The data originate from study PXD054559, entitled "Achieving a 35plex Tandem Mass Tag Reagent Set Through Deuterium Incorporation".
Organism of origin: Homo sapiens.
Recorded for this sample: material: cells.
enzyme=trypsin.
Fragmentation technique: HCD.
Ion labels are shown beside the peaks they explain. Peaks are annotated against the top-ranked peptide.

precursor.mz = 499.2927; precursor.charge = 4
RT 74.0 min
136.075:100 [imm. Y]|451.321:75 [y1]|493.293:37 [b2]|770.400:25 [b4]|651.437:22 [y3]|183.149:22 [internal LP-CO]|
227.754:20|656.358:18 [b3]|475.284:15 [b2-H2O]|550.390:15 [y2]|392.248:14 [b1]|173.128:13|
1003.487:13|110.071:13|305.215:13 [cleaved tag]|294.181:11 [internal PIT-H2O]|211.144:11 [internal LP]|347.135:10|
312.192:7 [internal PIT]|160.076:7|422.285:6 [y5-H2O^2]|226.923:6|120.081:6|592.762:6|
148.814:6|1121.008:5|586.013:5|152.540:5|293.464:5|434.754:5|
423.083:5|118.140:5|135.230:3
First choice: (tmtpro)-STYNYSLPITVK(tmtpro)
Assignment confidence: 99%
Calculated monoisotopic mass: 1993.1381 Da
Error: +1.8 ppm
Observed mass: 1993.142 Da